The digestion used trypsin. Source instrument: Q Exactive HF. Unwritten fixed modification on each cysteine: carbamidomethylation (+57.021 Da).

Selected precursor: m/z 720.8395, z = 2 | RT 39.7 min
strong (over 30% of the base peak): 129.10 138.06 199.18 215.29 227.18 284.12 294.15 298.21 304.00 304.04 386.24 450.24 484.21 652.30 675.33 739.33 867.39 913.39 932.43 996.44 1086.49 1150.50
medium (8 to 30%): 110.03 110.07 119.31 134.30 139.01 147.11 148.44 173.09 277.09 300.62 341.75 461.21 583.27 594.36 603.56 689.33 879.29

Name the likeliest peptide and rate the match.
ILAM(ox)EQSSDGVM(ox)K
Estimated confidence: almost certain

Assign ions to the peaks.
129.10 [y1-H2O+] | 147.11 [y1+] | 199.18 [a2+] | 227.18 [b2+] | 294.15 [y2+] | 298.21 [b3+] | 386.24 [y4-CH4SO+] | 450.24 [y4+] | 652.30 [y6+] | 675.33 [y7-CH4SO+] | 739.33 [y7+] | 867.39 [y8+] | 932.43 [y9-CH4SO+] | 996.44 [y9+] | 1150.50 [y11-CH4SO+]

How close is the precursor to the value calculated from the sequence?
The theoretical m/z is 720.8391, which gives an error of +0.6 ppm.

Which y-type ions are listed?
y1, y2, y4, y6, y7, y8 and y9.